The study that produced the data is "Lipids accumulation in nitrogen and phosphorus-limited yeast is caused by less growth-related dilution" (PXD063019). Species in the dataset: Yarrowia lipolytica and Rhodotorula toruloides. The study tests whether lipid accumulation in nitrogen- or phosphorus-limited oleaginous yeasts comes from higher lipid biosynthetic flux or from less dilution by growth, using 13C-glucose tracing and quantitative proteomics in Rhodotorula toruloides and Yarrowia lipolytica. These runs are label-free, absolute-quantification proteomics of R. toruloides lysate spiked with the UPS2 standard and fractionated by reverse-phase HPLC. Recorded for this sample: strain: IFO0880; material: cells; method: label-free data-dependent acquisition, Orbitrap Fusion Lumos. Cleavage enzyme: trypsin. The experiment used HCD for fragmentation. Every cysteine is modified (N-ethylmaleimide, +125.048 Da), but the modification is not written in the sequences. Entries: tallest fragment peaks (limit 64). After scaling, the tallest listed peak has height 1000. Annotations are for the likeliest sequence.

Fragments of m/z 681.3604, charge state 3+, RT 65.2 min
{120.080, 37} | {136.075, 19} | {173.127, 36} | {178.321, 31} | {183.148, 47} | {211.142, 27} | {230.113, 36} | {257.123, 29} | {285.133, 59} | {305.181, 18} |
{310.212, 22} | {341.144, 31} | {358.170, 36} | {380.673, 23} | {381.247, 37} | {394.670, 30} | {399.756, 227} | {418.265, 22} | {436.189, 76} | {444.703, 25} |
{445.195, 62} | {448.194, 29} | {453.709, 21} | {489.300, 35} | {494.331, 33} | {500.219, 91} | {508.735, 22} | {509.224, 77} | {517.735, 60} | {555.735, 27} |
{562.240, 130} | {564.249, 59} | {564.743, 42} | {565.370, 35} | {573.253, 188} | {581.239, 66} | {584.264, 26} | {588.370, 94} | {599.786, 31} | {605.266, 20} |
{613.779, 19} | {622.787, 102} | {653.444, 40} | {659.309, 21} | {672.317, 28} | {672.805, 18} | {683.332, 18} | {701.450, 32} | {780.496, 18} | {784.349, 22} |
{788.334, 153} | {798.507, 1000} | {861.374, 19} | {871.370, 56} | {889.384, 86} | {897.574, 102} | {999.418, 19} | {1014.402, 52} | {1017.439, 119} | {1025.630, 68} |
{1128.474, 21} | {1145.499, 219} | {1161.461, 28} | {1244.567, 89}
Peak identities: 305.181 [y3]; 418.265 [y4]; 489.300 [y5]; 588.370 [y6]; 701.450 [y7]; 798.507 [y8]; 399.756 [y8^2]; 897.574 [y9]; 1025.630 [y10]; 285.133 [b2]; 448.194 [b3]; 562.240 [b4]; 788.334 [b6]; 394.670 [b6^2]; 889.384 [b7]; 445.195 [b7^2]; 1017.439 [b8]; 509.224 [b8^2]; 1145.499 [b9]; 573.253 [b9^2]; 1244.567 [b10]; 622.787 [b10^2]; 780.496 [y8-H2O]; 871.370 [b7-H2O]; 436.189 [b7-H2O^2]; 500.219 [b8-H2O^2]; 1128.474 [b9-NH3]; 564.249 [b9-H2O^2]; 564.743 [b9-NH3^2]; 613.779 [b10-H2O^2]; 183.148 [internal-PI-CO]; 211.142 [internal-PI]; 230.113 [internal-TQ]; 257.123 [internal-QQ]; 310.212 [internal-VPI]; 341.144 [internal-NPE]; 358.170 [internal-TQQ]; 381.247 [internal-PIVA]; 494.331 [internal-PIVAL]; 565.370 [internal-PIVALA]; 584.264 [internal-PETQQ]; 683.332 [internal-PETQQV]; 120.080 [imm F]; 136.075 [imm Y]
Assignment: FHYNPETQQVPIVALASK
Certainty: 99%
Mods: none
Monoisotopic mass: 2041.0633 Da
Precursor mass error: -1.9 ppm
Bonds covered: 13 of 17
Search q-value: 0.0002